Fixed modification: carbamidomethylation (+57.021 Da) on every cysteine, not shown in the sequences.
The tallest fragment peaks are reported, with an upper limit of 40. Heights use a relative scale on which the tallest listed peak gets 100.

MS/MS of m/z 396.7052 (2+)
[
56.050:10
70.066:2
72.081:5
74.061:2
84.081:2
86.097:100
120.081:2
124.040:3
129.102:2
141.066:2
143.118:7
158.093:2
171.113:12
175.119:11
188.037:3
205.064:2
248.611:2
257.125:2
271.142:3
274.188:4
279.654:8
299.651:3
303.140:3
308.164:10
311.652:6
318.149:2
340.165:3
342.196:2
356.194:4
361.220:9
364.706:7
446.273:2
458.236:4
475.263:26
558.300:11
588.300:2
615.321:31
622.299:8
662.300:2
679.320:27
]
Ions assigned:
- y1, 175.119
- y2, 274.188
- y3, 361.220
- y4, 475.263
- y5, 622.299
- y5 2+, 311.652
- y6, 679.320
- y6 2+, 340.165
- b2, 171.113
- b3, 318.149
- y1-NH3, 158.093
- y4-NH3, 458.236
- y5-CH4SO, 558.300
- y5-CH4SO 2+, 279.654
- y5-NH3 2+, 303.140
- y6-CH4SO, 615.321
- y6-NH3, 662.300
- y6-CH4SO 2+, 308.164
- a2, 143.118
- p-CH4SO 2+, 364.706
- int(GM[+15.9949]), 205.064
- immonium V, 72.081
- immonium L/I, 86.097
Top candidate: LGM[+15.9949]NSVR
Reliability: 0.99
Molecular formula: C31H57N11O11S
Share of listed intensity explained: 87%
Backbone bonds with an ion: 6 of 6
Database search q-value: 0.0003
Source protein: TonB-dependent receptor, plug (PBR_0363, D8DY14)
Organism: Segatella baroniae
Observed mass: 791.396 Da
Order not fixed by the main ion series: none

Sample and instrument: Sample from Segatella baroniae B14. Recorded for this sample: strain: B14; material: cells; medium: M2-B. Protein cleavage by trypsin. Fragmentation by HCD; spectra measured on Q Exactive HF.